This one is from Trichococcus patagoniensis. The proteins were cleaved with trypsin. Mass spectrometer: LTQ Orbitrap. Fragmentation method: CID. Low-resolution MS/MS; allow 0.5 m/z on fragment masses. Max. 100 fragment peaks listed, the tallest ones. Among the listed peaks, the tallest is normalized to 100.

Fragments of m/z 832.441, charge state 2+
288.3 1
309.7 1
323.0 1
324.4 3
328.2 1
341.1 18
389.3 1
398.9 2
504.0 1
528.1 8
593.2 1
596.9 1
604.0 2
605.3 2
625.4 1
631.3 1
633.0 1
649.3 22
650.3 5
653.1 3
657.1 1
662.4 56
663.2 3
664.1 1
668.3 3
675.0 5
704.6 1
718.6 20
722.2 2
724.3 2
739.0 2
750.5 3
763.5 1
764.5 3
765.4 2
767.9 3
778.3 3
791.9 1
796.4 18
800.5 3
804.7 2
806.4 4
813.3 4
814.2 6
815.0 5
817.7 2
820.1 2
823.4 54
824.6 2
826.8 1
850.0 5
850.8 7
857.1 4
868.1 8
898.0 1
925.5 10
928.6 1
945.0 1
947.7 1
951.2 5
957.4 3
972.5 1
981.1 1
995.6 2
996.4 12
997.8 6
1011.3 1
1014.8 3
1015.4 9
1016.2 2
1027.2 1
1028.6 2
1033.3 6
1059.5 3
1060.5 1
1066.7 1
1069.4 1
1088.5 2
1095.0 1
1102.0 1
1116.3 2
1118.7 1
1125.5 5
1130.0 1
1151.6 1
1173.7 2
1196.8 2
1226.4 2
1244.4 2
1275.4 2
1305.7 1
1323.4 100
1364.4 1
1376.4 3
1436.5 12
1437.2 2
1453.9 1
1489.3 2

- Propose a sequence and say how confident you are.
  QVIPTEAEFPYTIR (confidence 99%)

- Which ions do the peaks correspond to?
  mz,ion
341.1,b3
649.3,y5
662.4,y11²⁺
668.3,b6
718.6,y12²⁺
778.3,y6-H2O
796.4,y6
823.4,p-H2O²⁺
925.5,y7
996.4,y8
1015.4,b9
1016.2,b9 13C
1125.5,y9
1226.4,y10
1275.4,b11
1323.4,y11
1376.4,b12
1436.5,y12

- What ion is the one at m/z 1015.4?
  The m/z 1015.4 peak is b9, meaning the first 9 residues (QVIPTEAEF), charge 1+.

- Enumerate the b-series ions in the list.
  b3, b6, b9, b11 and b12.

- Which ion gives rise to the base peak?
  The annotation at m/z 1323.4 is y11, which stands for the last 11 residues (PTEAEFPYTIR), charge 1+.